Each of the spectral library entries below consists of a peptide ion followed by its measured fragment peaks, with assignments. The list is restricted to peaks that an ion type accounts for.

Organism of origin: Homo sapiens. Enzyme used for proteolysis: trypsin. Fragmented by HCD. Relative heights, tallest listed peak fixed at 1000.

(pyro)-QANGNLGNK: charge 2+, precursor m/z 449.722
[129.102, 1000] = y1-H2O+
[130.086, 217] = y1-NH3+
[144.076, 30] = NG-CO internal
[147.113, 332] = y1+
[155.081, 739] = a2+
[172.071, 173] = NG internal
[183.076, 434] = b2+
[186.087, 32] = AN internal
[243.144, 28] = y2-H2O+
[244.129, 164] = y2-NH3+
[261.155, 279] = y2+
[285.155, 34] = GNL internal
[286.113, 122] = NGN internal
[297.119, 360] = b3+
[301.150, 75] = y3-NH3+
[318.177, 642] = y3+
[354.140, 194] = b4+
[431.261, 374] = y4+
[468.182, 35] = b5+
[545.301, 94] = y5+
[564.241, 36] = b6-NH3+
[581.263, 33] = b6+
[585.297, 33] = y6-NH3+
[602.326, 322] = y6+
[716.366, 40] = y7+
ID confidence: 99%

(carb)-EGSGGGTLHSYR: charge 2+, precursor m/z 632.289
[145.061, 403] = a1+
[159.077, 64] = GT internal
[173.056, 695] = b1+
[175.119, 466] = y1+
[230.077, 389] = b2+
[289.115, 90] = a3+
[299.099, 99] = b3-H2O+
[317.109, 86] = b3+
[338.183, 397] = y2+
[356.121, 120] = b4-H2O+
[388.706, 86] = y6++
[408.212, 60] = y7-H2O++
[417.217, 107] = y7++
[425.215, 1000] = y3+
[445.728, 255] = y8++
[465.234, 91] = y9-H2O++
[474.239, 455] = y9++
[508.748, 109] = y10-H2O++
[517.755, 242] = y10++
[537.263, 88] = y11-H2O++
[544.262, 79] = y4-H2O+
[545.246, 150] = y4-NH3+
[546.267, 303] = y11++
[562.274, 974] = y4+
[623.776, 82] = parent-NH3++
[675.358, 505] = y5+
[776.406, 228] = y6+
[833.429, 378] = y7+
[890.449, 550] = y8+
[930.444, 94] = y9-NH3+
[947.471, 937] = y9+
[1034.503, 232] = y10+
[1073.513, 61] = y11-H2O+
[1074.500, 79] = y11-NH3+
[1091.525, 757] = y11+
ID confidence: 99%

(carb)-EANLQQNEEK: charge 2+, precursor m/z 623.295
[186.088, 142] = AN internal
[226.082, 136] = b2-H2O+
[242.149, 50] = LQ internal
[244.093, 321] = b2+
[258.146, 141] = y2-H2O+
[276.155, 155] = y2+
[299.171, 65] = ANL internal
[341.108, 106] = b3-NH3+
[356.192, 51] = NLQ internal
[358.135, 487] = b3+
[387.188, 116] = y3-H2O+
[471.222, 222] = b4+
[519.240, 425] = y4+
[629.293, 210] = y5-H2O+
[630.273, 339] = y5-NH3+
[647.300, 622] = y5+
[757.347, 211] = y6-H2O+
[758.333, 581] = y6-NH3+
[775.359, 1000] = y6+
[888.441, 581] = y7+
[985.456, 196] = y8-NH3+
[1002.483, 360] = y8+
[1056.502, 134] = y9-NH3+
[1073.519, 582] = y9+
ID confidence: 99%

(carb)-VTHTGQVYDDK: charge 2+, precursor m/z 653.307
[129.103, 383] = y1-H2O+
[130.086, 225] = y1-NH3+
[136.076, 268] = imm. Y
[143.082, 202] = b1+
[147.113, 439] = y1+
[186.088, 68] = GQ internal
[211.119, 133] = TH-CO internal
[221.104, 76] = TH-H2O internal
[226.119, 114] = b2-H2O+
[239.114, 529] = TH internal
[244.129, 144] = b2+
[245.114, 73] = y2-NH3+
[262.140, 1000] = y2+
[279.098, 56] = YD internal
[285.156, 83] = GQV internal
[287.136, 171] = TGQ internal
[340.162, 104] = THT internal
[353.194, 103] = a3+
[359.157, 70] = y3-H2O+
[363.178, 83] = b3-H2O+
[377.167, 376] = y3+
[381.189, 236] = b3+
[386.204, 95] = TGQV internal
[394.125, 76] = YDD internal
[424.194, 76] = HTGQ internal
[482.236, 131] = b4+
[522.742, 318] = b9++
[523.237, 97] = y9-NH3++
[531.747, 285] = y9++
[539.257, 55] = b5+
[540.231, 447] = y4+
[573.266, 160] = y10-H2O++
[582.271, 116] = y10++
[639.297, 190] = y5+
[667.317, 256] = b6+
[766.386, 143] = b7+
[824.380, 439] = y7+
[907.419, 71] = y8-H2O+
[925.428, 596] = y8+
[1044.476, 98] = b9+
[1062.487, 175] = y9+
ID confidence: 99%